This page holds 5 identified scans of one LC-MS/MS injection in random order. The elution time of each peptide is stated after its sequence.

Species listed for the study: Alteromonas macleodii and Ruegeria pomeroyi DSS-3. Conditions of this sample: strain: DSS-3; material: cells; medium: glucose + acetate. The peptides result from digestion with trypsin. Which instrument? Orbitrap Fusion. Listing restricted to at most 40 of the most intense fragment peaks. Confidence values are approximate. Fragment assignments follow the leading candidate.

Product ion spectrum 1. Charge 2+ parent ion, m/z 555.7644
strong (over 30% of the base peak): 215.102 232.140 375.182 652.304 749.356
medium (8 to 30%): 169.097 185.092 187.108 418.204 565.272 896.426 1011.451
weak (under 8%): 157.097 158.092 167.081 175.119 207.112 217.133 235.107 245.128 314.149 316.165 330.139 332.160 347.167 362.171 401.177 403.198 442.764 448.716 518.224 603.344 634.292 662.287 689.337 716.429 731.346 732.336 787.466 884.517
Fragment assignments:
175.119: y1+
232.140: y2+
347.167: y3+
418.204: y4+
565.272: y5+
652.304: y6+
749.356: y7+
375.182: y7++
896.426: y8+
448.716: y8++
1011.451: y9+
215.102: b2+
362.171: b3+
158.092: y1-NH3+
330.139: y3-NH3+
401.177: y4-NH3+
634.292: y6-H2O+
731.346: y7-H2O+
732.336: y7-NH3+
187.108: a2+
157.097: internal PS-CO
167.081: internal PS-H2O
185.092: internal PS
207.112: internal SF-CO
217.133: internal FP-CO
235.107: internal SF
245.128: internal FP
314.149: internal FPS-H2O
332.160: internal FPS
403.198: internal PSFA
518.224: internal PSFAD
Best match: VDFPSFADGR
Confidence in the match: secure
Alternatives: n/a
RT (min): 86.5

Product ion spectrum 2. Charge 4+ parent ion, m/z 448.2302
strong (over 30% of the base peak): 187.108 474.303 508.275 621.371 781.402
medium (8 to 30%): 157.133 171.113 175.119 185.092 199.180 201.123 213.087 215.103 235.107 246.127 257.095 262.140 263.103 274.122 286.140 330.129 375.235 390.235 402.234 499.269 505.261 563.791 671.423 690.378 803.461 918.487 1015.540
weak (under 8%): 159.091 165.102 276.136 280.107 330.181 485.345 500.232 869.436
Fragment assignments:
262.140: y2+
390.235: y3+
505.261: y4+
690.378: y6+
803.461: y7+
402.234: y7++
918.487: y8+
1015.540: y9+
508.275: y9++
171.113: b2+
286.140: b3+
500.232: b5+
187.108: y3-NH3++
499.269: y9-H2O++
563.791: y10-NH3++
330.129: internal DVD
Best match: GIDVDFQPDLGKDKDK
Confidence in the match: secure
Alternatives: n/a
RT (min): 73.4

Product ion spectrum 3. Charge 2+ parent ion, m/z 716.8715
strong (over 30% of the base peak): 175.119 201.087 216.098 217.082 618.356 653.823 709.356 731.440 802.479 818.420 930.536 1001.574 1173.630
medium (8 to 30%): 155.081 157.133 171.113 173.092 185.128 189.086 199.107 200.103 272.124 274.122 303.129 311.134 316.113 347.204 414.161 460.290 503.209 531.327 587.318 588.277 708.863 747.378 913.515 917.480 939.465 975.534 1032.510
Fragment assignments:
175.119: y1+
347.204: y3+
460.290: y4+
531.327: y5+
618.356: y6+
731.440: y7+
802.479: y8+
930.536: y9+
1001.574: y10+
217.082: b2+
503.209: b5+
913.515: y9-NH3+
414.161: b4-H2O+
189.086: a2+
155.081: internal TA-H2O
157.133: internal AL-CO
173.092: internal TA
185.128: internal AL
200.103: internal QA
216.098: internal SQ
Best match: TDSQAQALSALTAR
Confidence in the match: secure
Alternatives: n/a
RT (min): 75.8

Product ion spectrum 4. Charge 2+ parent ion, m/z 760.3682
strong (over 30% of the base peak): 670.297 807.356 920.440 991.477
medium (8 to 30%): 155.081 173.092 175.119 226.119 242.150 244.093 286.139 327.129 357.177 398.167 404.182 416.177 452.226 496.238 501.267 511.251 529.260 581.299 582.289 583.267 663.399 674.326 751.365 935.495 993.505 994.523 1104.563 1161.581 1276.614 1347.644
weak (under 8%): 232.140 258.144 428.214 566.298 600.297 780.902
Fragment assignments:
175.119: y1+
232.140: y2+
452.226: y4+
583.267: y5+
670.297: y6+
807.356: y7+
404.182: y7++
920.440: y8+
991.477: y9+
496.238: y9++
1104.563: y10+
1161.581: y11+
581.299: y11++
1276.614: y12+
1347.644: y13+
674.326: y13++
173.092: b2+
416.177: b5+
529.260: b6+
600.297: b7+
155.081: b2-H2O+
226.119: b3-H2O+
398.167: b5-H2O+
511.251: b6-H2O+
582.289: b7-H2O+
501.267: a6+
751.365: p-H2O++
242.150: internal GIA
244.093: internal ADG
286.139: internal DGI
357.177: internal ADGI
Best match: ATADGIAIHSMGYGR
Confidence in the match: secure
Alternatives: n/a
RT (min): 65.8

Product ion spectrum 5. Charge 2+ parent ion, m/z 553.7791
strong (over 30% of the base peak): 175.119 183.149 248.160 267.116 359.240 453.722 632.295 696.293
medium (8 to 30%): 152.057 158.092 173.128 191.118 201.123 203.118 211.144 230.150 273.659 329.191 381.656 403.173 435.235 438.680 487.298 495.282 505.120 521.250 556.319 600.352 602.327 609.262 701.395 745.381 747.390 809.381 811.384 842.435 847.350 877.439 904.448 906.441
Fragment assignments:
175.119: y1+
609.262: y5+
696.293: y6+
809.381: y7+
906.441: y8+
453.722: y8++
201.123: b2+
158.092: y1-NH3+
329.191: y3-CH4SO+
632.295: y6-CH4SO+
745.381: y7-CH4SO+
842.435: y8-CH4SO+
173.128: a2+
Best match: LSPISSEM(ox)AR
Confidence in the match: secure
Alternatives: n/a
RT (min): 44.9